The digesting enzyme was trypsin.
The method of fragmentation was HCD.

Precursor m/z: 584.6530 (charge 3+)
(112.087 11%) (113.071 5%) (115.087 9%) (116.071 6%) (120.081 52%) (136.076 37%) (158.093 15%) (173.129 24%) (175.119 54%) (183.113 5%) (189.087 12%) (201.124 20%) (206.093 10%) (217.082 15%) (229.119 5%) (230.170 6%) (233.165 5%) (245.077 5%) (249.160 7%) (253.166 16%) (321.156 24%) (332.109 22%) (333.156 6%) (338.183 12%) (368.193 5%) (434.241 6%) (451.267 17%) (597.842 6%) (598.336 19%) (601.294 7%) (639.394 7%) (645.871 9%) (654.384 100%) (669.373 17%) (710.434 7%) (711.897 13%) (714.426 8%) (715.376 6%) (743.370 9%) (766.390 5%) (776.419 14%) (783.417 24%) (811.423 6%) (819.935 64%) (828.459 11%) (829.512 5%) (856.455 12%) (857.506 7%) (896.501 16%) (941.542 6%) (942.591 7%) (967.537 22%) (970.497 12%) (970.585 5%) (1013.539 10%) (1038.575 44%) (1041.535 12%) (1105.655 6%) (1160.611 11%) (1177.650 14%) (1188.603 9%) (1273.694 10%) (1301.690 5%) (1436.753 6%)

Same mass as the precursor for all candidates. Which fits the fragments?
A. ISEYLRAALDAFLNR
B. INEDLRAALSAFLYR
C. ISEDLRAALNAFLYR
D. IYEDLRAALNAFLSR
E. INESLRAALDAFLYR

The answer is ISEDLRAALNAFLYR, option C.

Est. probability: 0.99
Assigned peaks: y1 (175.119); y2 (338.183); y3 (451.267); y4 (598.336); y5 (669.373); y6 (783.417); y7 (896.501); y8 (967.537); y9 (1038.575); y10++ (597.842); y11++ (654.384); y12++ (711.897); y13++ (776.419); y14++ (819.935); b2 (201.124); b8 (856.455); b12 (1301.690); y1-NH3 (158.093); y2-NH3 (321.156); y3-NH3 (434.241); y6-NH3 (766.390); y10-NH3 (1177.650); y11-NH3++ (645.871); y14-NH3++ (811.423); b2-H2O (183.113); a2 (173.129); a8 (828.459); a12 (1273.694); internal-SE-CO (189.087); internal-SE (217.082); internal-DL (229.119); internal-ED (245.077); internal-SED (332.109); internal-NAF (333.156); immonium R-NH3 (112.087); immonium F (120.081); immonium Y (136.076)